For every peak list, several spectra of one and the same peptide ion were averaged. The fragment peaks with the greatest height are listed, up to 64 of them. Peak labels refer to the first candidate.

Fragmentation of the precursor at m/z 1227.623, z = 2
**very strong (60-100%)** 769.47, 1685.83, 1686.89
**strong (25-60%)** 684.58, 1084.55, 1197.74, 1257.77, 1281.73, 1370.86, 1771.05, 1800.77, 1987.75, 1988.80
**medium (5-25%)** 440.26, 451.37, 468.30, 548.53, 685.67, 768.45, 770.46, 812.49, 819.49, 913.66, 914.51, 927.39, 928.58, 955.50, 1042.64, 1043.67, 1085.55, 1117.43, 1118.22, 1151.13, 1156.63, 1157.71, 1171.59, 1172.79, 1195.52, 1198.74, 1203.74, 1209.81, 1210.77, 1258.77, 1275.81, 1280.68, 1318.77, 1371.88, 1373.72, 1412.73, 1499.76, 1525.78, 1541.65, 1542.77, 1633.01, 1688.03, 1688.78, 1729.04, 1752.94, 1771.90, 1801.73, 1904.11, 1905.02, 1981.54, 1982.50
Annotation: y5 at 684.58; y6 +Q at 812.49; y7 +T at 913.66; y8 +E at 1042.64; y9 +N at 1156.63; y10 +T at 1257.77; y11 +L at 1370.86; y12 +E at 1499.76; y13 +W at 1685.83; y14 +D at 1800.77; b1 +[+304.2054]-Y at 468.30; b3 +WD at 769.47; b4 +W at 955.50; b5 +E at 1084.55; b6 +L at 1197.74; b8 +TN at 1412.73; b9 +E at 1541.65; b11 +TQ at 1771.05; b7-H2O at 1280.68; b11-H2O at 1752.94; a1 at 440.26; a4 at 927.39; y5 iso1 at 685.67; b3 iso1 at 770.46; y7 iso1 at 914.51; b5 iso1 at 1085.55; y9 iso1 at 1157.71; b6 iso1 at 1198.74; y10 iso1 at 1258.77; y11 iso1 at 1371.88; b9 iso1 at 1542.77; y13 iso1 at 1686.89; b11 iso1 at 1771.90; y14 iso1 at 1801.73
Peptide matches:
* [+304.2054]-YWDWELTNETQPIWLR: high, 99%
Modifications: an iTRAQ 8-plex tag on the N-terminus | Elemental formula: C109[13C]7H164N27[15N]O31 | Calculated monoisotopic mass: 2453.2322 Da | Explained intensity: 67% | Bonds covered: 11 of 15 | Organism: Arabidopsis thaliana | Residues whose order the peaks leave open: P12-R16

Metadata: Source organism: Arabidopsis thaliana. Peptide fragmentation: CID. The fragment scans are low resolution (about ±0.5 m/z).